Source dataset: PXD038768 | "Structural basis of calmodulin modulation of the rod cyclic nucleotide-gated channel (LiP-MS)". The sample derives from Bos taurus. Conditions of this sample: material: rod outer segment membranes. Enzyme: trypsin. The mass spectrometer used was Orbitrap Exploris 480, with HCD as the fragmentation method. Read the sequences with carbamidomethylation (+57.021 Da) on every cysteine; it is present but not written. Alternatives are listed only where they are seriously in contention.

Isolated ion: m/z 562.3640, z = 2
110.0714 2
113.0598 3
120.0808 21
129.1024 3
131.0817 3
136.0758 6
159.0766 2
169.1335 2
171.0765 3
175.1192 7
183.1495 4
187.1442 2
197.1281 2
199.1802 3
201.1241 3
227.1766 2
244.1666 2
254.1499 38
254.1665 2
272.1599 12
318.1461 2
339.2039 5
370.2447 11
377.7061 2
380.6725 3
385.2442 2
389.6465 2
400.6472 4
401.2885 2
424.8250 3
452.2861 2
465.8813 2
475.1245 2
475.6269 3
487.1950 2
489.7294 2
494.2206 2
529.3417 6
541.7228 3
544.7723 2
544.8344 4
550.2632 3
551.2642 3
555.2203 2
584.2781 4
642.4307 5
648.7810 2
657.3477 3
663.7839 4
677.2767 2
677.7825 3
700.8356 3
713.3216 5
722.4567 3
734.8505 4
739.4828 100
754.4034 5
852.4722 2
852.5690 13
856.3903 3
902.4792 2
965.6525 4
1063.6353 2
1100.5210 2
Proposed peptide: ASLLPLQLLR
Probability correct: 0.99
PTMs: none
Precursor mass error: +0.9 ppm
Explained intensity: 62%
Bond coverage: 7 of 9
Protein match: Ankyrin repeat domain 33B (ANKRD33B, E1BQ20)
Precursor neutral mass: 1122.713 Da
Fragment assignments:
175.1192  y1
401.2885  y3
529.3417  y4
642.4307  y5
739.4828  y6
370.2447  y6^2+
852.5690  y7
965.6525  y8
159.0766  b2
272.1599  b3
385.2442  b4
722.4567  y6-17
254.1499  b3-18
131.0817  a2
244.1666  a3
199.1802  int LL-28
201.1241  int SL
227.1766  int LL
339.2039  int PLQ
452.2861  int LPLQ